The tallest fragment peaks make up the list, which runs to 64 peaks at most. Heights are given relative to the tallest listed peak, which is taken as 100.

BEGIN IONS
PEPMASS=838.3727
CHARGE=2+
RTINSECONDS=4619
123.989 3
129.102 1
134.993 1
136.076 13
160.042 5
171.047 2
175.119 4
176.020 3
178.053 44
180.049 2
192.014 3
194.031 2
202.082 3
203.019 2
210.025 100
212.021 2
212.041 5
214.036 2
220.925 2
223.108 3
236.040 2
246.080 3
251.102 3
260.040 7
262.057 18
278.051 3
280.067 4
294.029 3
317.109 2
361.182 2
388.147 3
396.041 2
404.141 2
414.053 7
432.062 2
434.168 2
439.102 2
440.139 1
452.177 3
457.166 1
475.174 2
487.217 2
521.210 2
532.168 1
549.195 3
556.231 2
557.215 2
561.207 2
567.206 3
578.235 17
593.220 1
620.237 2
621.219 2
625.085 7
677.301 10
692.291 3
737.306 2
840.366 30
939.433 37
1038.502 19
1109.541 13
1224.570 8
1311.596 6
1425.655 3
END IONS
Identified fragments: 136.076: Y immonium, 175.119: y1, 202.082: SN internal, 223.108: a2, 251.102: b2, 317.109: NSD internal, 361.182: y3, 388.147: NSDA internal, 404.141: SNSD internal, 434.168: b4-H2O, 452.177: b4, 521.210: y4, 549.195: b5-H2O, 561.207: y5-NH3, 567.206: b5, 578.235: y5, 620.237: b6-H2O, 621.219: b6-NH3, 677.301: y6, 737.306: b7, 840.366: y7, 939.433: y8, 1038.502: y9, 1109.541: y10, 1224.570: y11, 1311.596: y12
Potential peptides:
- YSNSDAVVYVGC[Carbamidomethyl]GER - firm, 99%
Monoisotopic mass: 1674.7308 Da
Share of listed intensity explained: 43%
Bond coverage: 12 of 14

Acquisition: The sample derives from Arabidopsis thaliana. The sample: material: flowers, immunoprecipitated. The protease used was trypsin. Run on Q Exactive.